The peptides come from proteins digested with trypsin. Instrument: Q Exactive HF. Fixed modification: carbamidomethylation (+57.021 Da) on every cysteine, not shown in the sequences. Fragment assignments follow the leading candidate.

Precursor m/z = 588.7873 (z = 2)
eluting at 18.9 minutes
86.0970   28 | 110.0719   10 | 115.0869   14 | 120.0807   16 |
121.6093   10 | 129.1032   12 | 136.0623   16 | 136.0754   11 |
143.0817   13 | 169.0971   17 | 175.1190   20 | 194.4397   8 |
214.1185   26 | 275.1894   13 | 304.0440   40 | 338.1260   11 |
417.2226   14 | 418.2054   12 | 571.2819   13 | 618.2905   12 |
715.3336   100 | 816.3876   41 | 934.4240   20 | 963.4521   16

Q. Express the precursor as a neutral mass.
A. Evaluating 2 × (m/z − 1.00728) gives 1175.560 Da.

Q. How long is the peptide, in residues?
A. Residues: 12.

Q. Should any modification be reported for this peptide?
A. None to report.

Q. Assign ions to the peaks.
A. 175.1190 y1, 418.2054 y4, 618.2905 y6, 715.3336 y7, 963.4521 y9, 143.0817 b2, 214.1185 b3, 816.3876 b9, 115.0869 a2, 169.0971 PA internal, 120.0807 Imm-F

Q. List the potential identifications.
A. AAAFTPAEGGER (99%)

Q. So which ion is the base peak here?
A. Peak at m/z 715.3336, assigned y7: the last 7 residues (PAEGGER), charge 1+.

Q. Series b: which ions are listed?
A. b2, b3 and b9.

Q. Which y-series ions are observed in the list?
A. y1, y4, y6, y7 and y9.

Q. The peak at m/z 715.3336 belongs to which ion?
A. m/z 715.3336 corresponds to y7, i.e. the last 7 residues (PAEGGER), charge 1+.